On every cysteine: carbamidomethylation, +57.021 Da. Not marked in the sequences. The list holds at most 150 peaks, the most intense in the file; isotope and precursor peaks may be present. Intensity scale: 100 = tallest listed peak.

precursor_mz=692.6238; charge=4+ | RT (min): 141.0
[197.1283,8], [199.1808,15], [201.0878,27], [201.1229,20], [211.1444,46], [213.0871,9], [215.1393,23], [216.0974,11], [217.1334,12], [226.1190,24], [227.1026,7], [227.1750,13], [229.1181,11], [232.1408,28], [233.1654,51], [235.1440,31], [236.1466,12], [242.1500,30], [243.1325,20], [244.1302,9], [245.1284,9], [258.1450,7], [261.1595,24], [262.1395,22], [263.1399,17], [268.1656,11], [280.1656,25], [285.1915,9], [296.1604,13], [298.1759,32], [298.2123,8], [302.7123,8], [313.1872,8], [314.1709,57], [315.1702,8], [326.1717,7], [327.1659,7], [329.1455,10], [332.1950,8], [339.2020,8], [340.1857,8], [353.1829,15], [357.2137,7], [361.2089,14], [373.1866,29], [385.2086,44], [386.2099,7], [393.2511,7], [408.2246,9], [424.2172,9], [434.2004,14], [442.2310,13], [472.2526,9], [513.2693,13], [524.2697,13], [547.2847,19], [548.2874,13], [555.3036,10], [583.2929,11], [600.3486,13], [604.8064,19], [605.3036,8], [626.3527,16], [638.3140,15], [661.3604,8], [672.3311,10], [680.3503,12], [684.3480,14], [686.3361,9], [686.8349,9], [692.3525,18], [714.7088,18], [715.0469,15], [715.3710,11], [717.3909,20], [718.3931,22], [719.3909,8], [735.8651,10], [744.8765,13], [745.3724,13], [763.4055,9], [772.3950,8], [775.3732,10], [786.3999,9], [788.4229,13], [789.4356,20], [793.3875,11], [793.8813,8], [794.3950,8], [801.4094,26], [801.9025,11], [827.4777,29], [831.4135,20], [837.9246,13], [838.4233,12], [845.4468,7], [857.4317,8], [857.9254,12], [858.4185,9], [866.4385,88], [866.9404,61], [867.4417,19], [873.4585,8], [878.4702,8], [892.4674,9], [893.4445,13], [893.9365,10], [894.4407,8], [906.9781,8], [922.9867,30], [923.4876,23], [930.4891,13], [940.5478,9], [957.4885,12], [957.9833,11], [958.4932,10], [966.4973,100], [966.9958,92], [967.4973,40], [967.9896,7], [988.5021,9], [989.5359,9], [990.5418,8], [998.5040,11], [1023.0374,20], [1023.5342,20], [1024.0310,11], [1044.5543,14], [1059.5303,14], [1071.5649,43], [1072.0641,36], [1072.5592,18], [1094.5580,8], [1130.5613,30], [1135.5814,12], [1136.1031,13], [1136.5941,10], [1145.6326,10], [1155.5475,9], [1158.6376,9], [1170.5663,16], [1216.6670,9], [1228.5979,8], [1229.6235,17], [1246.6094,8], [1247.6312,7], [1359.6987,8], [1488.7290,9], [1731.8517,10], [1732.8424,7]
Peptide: ALEAIGAPISIGSVELSDRLHNYVDK, near certain, 99%
Mods: none | Formula: C122H199N33O40 | Theoretical neutral mass: 2766.4552 Da | Precursor error: +3.9 ppm | Matched intensity: 49% | Source protein: Cytochrome Oxidase Assembly subunits (coa-1, D6RYE0) | Residues: 52-77 | Order taken from the database: A1-E3, S13-V14, S17-D18, R19-L20, D25-K26
Identified fragments:
int. GAP	226.1190
int. AIG	242.1500
y2-H2O+	244.1302
int. SIG	258.1450
y2+	262.1395
int. PIS-H2O	280.1656
b3-H2O+	296.1604
int. PIS	298.1759
int. AIGA	313.1872
b3+	314.1709
int. IGAP	339.2020
a4+	357.2137
y3+	361.2089
b4+	385.2086
b4+ iso1	386.2099
int. LSDR	472.2526
y4+	524.2697
b6+	555.3036
b7+	626.3527
y5+	638.3140
y11++	680.3503
y19+++	714.7088
y19+++ iso1	715.0469
y12-H2O++	735.8651
y12++	744.8765
y12++ iso1	745.3724
y6+	775.3732
y14++	837.9246
y14++ iso1	838.4233
y15-H2O++	857.4317
y15-NH3++	857.9254
y15++	866.4385
y15++ iso1	866.9404
y15++ iso2	867.4417
y16++	922.9867
y16++ iso1	923.4876
y17-H2O++	957.4885
y17-H2O++ iso1	957.9833
y17-H2O++ iso2	958.4932
y17++	966.4973
y17++ iso1	966.9958
y17++ iso2	967.4973
y18++	1023.0374
y18++ iso1	1023.5342
y18++ iso2	1024.0310
y8+	1044.5543
y19++	1071.5649
y19++ iso1	1072.0641
y19++ iso2	1072.5592
y21++	1135.5814
y10-H2O+	1228.5979
y10+	1246.6094
y11+	1359.6987
y12+	1488.7290
y15+	1731.8517
y15+ iso1	1732.8424

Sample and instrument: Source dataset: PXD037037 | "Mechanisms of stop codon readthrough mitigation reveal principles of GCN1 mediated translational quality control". Species listed for the study: Caenorhabditis elegans and Homo sapiens. Proteolytic enzyme: trypsin. Recorded with HCD fragmentation (instrument: Q Exactive HF).